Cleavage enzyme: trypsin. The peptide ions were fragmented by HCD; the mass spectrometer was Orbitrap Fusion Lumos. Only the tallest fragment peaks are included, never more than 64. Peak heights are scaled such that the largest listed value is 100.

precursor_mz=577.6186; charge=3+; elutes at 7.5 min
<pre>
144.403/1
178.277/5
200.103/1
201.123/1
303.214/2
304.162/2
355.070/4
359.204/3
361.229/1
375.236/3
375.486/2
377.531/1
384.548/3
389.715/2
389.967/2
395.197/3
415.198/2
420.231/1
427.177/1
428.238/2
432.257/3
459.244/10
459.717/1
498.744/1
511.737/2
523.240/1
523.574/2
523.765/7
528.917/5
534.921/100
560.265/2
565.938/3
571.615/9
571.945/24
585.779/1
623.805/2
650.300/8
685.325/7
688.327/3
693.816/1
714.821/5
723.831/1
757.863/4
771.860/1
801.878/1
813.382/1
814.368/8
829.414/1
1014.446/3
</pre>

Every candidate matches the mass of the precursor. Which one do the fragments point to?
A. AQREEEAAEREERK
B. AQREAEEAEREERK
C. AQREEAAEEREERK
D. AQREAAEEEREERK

B: AQREAEEAEREERK.

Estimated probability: 99%
Fragment matches: 571.95: parent-NH3+++, 459.24: y7++, 571.62: parent-H2O+++, 814.37: b7, 650.30: b11++, 523.77: y8++, 685.33: b6, 714.82: b12++, 757.86: y12-NH3++, 432.26: y3, 359.20: y5++, 688.33: y11++, 1014.45: b9, 623.81: y10++, 303.21: y2, 585.78: b10++, 200.10: b2, 829.41: y6-NH3